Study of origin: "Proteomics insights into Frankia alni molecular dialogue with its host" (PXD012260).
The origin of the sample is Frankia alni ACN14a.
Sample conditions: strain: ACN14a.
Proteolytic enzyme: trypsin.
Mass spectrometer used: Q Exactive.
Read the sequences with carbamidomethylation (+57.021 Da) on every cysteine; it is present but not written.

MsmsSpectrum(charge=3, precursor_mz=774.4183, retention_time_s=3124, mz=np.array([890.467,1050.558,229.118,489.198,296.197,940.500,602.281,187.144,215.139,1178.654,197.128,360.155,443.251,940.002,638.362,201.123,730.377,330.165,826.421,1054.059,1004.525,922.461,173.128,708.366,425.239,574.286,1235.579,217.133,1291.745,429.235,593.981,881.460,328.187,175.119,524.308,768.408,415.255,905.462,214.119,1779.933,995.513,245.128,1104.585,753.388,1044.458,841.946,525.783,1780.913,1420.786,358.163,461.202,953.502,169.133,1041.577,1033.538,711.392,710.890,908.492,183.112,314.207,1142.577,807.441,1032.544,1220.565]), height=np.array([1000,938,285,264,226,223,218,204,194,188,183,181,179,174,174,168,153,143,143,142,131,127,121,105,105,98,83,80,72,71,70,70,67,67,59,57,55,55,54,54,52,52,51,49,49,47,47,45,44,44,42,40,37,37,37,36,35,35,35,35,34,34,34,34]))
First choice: LTVEVPFDELKPSLDATYRK (prob. 99%)
PTMs: none
Chemical formula: C106H169N25O33
Error: +0.7 ppm
Explained intensity: 86%
Bonds covered: 14 of 19
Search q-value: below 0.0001
Neutral mass: 2320.233 Da
Annotated peaks: {"890.467": "y15++", "1050.558": "y9", "229.118": "int. VE", "489.198": "int. PFDE", "296.197": "b3-H2O", "940.500": "y16++ M+1", "602.281": "int. PFDEL", "187.144": "a2", "215.139": "b2", "1178.654": "y10", "197.128": "b2-H2O", "360.155": "int. PFD", "443.251": "b4", "940.002": "y16++", "638.362": "y5", "201.123": "int. TV", "730.377": "int. PFDELK", "330.165": "int. TVE", "1054.059": "y18++", "1004.525": "y17++", "173.128": "int. TV-CO", "425.239": "b4-H2O", "217.133": "int. PF-CO", "1291.745": "y11", "429.235": "int. TVEV", "881.460": "y15-H2O++", "328.187": "int. VEV", "524.308": "b5-H2O", "768.408": "y13++", "415.255": "a4", "1779.933": "y15", "995.513": "y17-H2O++", "245.128": "int. PF", "1104.585": "y19++", "753.388": "y6", "841.946": "y14++", "525.783": "y9++", "1420.786": "y12", "358.163": "int. DEL", "953.502": "y8", "1033.538": "y9-NH3", "711.392": "y12++ M+1", "710.890": "y12++", "183.112": "int. TV-H2O", "314.207": "b3", "1032.544": "y9-H2O"}